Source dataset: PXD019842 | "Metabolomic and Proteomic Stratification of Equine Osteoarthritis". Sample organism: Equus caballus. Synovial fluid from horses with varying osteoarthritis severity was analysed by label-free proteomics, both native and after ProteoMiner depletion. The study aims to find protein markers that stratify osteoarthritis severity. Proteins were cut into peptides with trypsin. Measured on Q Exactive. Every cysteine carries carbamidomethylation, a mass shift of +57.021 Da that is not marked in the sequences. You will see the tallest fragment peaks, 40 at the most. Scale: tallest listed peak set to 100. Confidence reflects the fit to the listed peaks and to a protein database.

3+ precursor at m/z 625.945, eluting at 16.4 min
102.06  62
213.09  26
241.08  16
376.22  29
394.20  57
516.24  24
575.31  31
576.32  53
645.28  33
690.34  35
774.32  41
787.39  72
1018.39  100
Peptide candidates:
  RTEEEEEDAPDAQSAAK - 0.99
PTMs: none | Elemental formula: C74H118N22O35 | Matched intensity: 88% | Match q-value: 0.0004 | Organism: Equus caballus
Fragment assignments:
y4: 376.22
y6: 575.31
y7: 690.34
y8: 787.39
y8²⁺: 394.20
b4: 516.24
b5: 645.28
b6: 774.32
b8: 1018.39
internal-PD: 213.09
immonium E: 102.06